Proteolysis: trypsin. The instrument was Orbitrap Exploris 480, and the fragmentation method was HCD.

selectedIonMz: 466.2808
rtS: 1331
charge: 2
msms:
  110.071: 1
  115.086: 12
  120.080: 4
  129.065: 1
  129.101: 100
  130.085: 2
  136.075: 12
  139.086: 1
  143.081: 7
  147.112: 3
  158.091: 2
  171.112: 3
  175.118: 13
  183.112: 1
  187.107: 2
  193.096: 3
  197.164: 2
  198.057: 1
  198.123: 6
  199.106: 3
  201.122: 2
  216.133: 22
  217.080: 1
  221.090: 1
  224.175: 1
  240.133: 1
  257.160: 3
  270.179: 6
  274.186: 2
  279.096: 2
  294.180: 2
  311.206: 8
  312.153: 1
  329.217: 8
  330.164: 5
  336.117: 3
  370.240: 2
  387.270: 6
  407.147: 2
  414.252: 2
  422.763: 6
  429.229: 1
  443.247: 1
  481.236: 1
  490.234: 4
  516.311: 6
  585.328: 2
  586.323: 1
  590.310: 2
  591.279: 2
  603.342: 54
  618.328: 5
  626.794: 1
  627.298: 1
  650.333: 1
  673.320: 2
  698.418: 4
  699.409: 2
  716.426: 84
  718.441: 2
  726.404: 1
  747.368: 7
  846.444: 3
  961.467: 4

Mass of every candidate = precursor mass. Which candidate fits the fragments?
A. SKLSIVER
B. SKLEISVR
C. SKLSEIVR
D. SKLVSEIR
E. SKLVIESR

C fits best.

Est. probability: 0.99
Annotation: 158.091 -> y(1)-NH3 | 175.118 -> y(1) | 183.112 -> internal-LS-H2O | 198.123 -> b(2)-H2O | 199.106 -> b(2)-NH3 | 201.122 -> internal-LS | 216.133 -> b(2) | 217.080 -> internal-SE | 257.160 -> y(2)-NH3 | 274.186 -> y(2) | 311.206 -> b(3)-H2O | 312.153 -> internal-LSE-H2O | 329.217 -> b(3) | 330.164 -> internal-LSE | 370.240 -> y(3)-NH3 | 387.270 -> y(3) | 414.252 -> y(7)-NH3++ | 422.763 -> y(7)++ | 429.229 -> internal-SEIV | 443.247 -> internal-LSEI | 516.311 -> y(4) | 585.328 -> y(5)-H2O | 603.342 -> y(5) | 698.418 -> y(6)-H2O | 716.426 -> y(6)